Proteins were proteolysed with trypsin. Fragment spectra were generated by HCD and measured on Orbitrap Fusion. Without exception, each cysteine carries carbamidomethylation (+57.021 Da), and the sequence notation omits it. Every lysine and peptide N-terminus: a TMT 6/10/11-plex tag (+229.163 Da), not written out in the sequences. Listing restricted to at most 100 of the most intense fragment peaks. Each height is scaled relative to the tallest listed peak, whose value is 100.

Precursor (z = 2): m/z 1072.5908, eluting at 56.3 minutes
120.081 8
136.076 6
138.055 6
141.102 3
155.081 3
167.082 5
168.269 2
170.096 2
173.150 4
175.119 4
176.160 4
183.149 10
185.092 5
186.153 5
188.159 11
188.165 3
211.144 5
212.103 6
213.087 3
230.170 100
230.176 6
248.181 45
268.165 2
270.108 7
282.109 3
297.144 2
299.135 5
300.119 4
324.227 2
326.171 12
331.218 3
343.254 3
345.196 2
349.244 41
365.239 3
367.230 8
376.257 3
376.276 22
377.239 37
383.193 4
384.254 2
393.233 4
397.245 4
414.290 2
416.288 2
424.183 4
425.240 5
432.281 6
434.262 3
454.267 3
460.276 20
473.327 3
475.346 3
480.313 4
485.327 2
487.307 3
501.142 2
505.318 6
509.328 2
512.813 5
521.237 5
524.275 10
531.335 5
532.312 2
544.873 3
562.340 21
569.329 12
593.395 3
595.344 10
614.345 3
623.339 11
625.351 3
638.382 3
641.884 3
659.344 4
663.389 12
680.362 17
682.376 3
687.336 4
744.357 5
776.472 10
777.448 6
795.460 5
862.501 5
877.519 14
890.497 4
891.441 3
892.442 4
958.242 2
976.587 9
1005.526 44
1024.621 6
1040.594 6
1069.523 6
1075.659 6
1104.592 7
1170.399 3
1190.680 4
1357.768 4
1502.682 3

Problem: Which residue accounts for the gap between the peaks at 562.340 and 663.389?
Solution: The gap amounts to 101.049; the matching residue is threonine (T) at residue mass 101.048.

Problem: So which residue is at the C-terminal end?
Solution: K (lysine).

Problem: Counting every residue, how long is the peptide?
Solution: 15 residues in total.

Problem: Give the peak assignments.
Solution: 120.081 imm. F, 136.076 imm. Y, 230.170 whole tag, 268.165 internal GPL, 326.171 internal PLD, 349.244 a1, 376.276 y1, 377.239 b1, 383.193 internal GPLD, 425.240 internal PLDV, 460.276 b2-64, 487.307 y2-18, 505.318 y2, 524.275 b2, 562.340 y3, 623.339 b3-64, 659.344 a3, 663.389 y4, 680.362 b4-64, 687.336 b3, 744.357 b4, 776.472 y5, 877.519 y6, 890.497 b6-64, 976.587 y7, 1005.526 b7-64, 1040.594 p-64^2+, 1069.523 b7, 1075.659 y8, 1104.592 b8-64, 1190.680 y9

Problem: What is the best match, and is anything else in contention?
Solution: FM(ox)YGPLDVVTLTGEK [0.99]